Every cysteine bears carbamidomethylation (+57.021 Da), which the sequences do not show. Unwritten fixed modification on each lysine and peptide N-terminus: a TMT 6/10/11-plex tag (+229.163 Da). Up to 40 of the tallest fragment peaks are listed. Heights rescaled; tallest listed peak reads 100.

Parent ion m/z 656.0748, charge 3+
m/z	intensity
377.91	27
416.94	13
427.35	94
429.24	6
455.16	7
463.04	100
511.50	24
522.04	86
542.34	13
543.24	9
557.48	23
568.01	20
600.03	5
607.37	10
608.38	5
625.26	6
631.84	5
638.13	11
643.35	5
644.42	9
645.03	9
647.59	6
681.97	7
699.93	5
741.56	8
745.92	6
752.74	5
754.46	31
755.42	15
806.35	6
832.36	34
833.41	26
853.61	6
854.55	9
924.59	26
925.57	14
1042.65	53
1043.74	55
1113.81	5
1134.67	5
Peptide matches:
#1 QALLVVAPLPAGLVGYR, high
Modified residues: only the fixed ones
Precursor error: +2.4 ppm
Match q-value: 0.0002
Peak annotations: 377.91 = b5++, 416.94 = y8++, 427.35 = b6++, 429.24 = b2, 463.04 = b7++, 511.50 = b8++, 522.04 = y10++, 542.34 = b3, 557.48 = y11++, 568.01 = b9++, 607.37 = y5, 754.46 = b5, 755.42 = b5 isotope, 832.36 = y8, 853.61 = b6, 924.59 = b7, 925.57 = b7 isotope, 1042.65 = y10, 1134.67 = b9

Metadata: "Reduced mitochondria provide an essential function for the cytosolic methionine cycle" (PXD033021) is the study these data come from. Sample: Paratrimastix pyriformis. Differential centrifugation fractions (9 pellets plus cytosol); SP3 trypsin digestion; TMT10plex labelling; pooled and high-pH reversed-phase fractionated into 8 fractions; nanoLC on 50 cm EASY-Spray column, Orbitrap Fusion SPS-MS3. Sample details: material: cells; tmt channels: differential centrifugation subcellular fractions (LOPIT). The protease here was trypsin. Fragment spectra were generated by CID and measured on Orbitrap Fusion. Fragments were measured at unit resolution, so match them within 0.5 m/z.